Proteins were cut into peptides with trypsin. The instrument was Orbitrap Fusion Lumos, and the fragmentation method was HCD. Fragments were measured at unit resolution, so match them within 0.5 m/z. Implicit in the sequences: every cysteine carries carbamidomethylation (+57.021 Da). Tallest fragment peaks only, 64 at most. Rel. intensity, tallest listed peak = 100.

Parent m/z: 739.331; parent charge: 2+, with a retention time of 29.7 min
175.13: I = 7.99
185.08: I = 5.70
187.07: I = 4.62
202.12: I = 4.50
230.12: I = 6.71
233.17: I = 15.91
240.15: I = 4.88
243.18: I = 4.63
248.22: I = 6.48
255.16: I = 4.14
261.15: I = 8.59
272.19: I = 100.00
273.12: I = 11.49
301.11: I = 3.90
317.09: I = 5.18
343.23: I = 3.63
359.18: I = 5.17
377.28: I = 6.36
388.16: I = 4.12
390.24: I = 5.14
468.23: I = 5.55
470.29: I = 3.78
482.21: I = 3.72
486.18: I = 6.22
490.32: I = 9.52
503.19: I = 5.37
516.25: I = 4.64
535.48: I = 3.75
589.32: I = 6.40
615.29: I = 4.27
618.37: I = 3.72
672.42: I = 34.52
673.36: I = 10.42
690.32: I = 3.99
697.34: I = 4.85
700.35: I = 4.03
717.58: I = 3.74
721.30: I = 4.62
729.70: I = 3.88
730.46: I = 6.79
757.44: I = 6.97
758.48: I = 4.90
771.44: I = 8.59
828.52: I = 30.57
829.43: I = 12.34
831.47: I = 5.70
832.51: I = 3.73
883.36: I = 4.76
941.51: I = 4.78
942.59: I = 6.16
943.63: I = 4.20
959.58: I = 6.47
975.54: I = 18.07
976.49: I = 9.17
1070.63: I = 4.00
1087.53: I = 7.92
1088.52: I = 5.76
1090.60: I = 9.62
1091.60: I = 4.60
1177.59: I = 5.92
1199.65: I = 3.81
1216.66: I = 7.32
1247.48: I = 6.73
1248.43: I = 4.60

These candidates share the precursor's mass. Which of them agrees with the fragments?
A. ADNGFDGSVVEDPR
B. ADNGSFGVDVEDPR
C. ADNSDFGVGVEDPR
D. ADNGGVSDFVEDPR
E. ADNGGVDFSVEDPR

C, which is ADNSDFGVGVEDPR. The b and y ion matches total 9 for A, 11 for B, 15 for C, 9 for D and 9 for E.

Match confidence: 0.99
Labelled peaks: 175.13 = y1, 272.19 = y2, 516.25 = y4, 615.29 = y5, 672.42 = y6, 771.44 = y7, 828.52 = y8, 975.54 = y9, 1090.60 = y10, 1177.59 = y11, 589.32 = y11++, 187.07 = b2, 301.11 = b3, 388.16 = b4, 503.19 = b5, 255.16 = y2-NH3, 486.18 = b5-NH3, 690.32 = b7-NH3, 730.46 = parent-H2O++, 673.36 = y6 iso1, 829.43 = y8 iso1, 976.49 = y9 iso1